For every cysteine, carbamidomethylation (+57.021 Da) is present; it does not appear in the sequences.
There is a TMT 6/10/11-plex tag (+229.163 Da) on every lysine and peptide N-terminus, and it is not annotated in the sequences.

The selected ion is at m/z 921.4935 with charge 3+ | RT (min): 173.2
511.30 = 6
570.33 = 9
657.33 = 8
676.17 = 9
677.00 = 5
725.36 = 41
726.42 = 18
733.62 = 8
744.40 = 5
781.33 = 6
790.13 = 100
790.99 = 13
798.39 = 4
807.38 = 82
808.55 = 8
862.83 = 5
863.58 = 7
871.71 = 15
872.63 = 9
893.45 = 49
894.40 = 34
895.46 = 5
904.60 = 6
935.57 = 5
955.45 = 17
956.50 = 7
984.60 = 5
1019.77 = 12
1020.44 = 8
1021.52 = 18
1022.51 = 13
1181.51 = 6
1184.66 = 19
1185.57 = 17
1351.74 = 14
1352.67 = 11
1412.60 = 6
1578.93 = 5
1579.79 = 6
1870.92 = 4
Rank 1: NLLSSPNPEGINIYQPAPPTGPTR
Probability correct: 0.90
Modified residues: only the fixed ones
Theoretical neutral mass: 2761.4602 Da
Error: -0.5 ppm
Intensity explained: 69%
Bond coverage: 11 of 23
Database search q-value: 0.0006
Protein: F-box only protein 50 (Nccrp1, G3X9C2)
Species: Mus musculus
Observed mass: 2761.459 Da
Residues the ladder does not order: N1-L3, P6-N7, P8-E9, G10-I11, P16-A17, P18-R24
Peak annotations:
b13^2: 790.13
y9: 893.45
y7: 725.36
y9 isotope: 894.40
y11: 1184.66
y10: 1021.52
b7: 955.45
y11 isotope: 1185.57
b14^2: 871.71
b11: 1351.74
y10 isotope: 1022.51
b17^2: 1019.77
b11 isotope: 1352.67
b3: 570.33
b4: 657.33
b12^2: 733.62
b7 isotope: 956.50
y10^2: 511.30
y17^2: 904.60
b9: 1181.51
b13 isotope: 1579.79
b15^2: 935.57
b5: 744.40
b13: 1578.93

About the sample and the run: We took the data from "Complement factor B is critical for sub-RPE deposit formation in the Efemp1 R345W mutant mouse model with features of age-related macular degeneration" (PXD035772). Sample origin: Mus musculus. The proteins had been digested by trypsin. How were the spectra acquired? On Orbitrap Fusion Lumos, using CID. Low-resolution MS/MS; allow 0.5 m/z on fragment masses.